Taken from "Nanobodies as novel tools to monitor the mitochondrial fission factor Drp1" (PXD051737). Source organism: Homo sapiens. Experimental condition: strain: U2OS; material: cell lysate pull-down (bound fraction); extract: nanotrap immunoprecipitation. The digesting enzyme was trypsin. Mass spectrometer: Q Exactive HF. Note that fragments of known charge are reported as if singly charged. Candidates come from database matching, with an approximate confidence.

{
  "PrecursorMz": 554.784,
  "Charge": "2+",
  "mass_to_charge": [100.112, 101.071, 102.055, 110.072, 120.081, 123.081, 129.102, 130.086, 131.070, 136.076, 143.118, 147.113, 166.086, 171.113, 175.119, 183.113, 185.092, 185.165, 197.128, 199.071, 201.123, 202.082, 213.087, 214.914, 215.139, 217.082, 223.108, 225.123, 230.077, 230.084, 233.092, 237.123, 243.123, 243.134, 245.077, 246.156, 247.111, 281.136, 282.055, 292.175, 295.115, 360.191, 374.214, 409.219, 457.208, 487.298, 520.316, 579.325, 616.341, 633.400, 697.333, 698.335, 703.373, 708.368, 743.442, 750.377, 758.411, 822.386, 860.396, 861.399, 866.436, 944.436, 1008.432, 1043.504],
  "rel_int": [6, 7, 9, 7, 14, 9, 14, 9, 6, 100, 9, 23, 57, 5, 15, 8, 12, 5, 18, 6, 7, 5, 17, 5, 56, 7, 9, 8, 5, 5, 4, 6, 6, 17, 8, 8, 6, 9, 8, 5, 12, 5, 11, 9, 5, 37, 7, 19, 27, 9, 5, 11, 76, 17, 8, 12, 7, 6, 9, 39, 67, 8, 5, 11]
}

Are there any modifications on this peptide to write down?
No, there is none to report.

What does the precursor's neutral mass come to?
By the relation M = (m/z − 1.00728) × 2, M is 1107.553 Da.

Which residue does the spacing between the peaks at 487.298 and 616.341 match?
The gap is 129.043, which matches glutamate (E), residue mass 129.043.

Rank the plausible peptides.
* ELYSELQAR, secure

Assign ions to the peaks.
* 136.076 = imm Y
* 703.373 = y6
* 866.436 = y7
* 215.139 = a2
* 487.298 = y4
* 616.341 = y5
* 243.134 = b2
* 175.119 = y1
* 374.214 = y3
* 102.055 = a1
* 225.123 = b2-H2O
* 246.156 = y2
* 101.071 = imm Q
* 217.082 = int. SE
* 199.071 = int. SE-H2O

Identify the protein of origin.
Plectin (PLEC, Q15149), residues 3360 to 3368.

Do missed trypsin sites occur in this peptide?
Zero missed sites.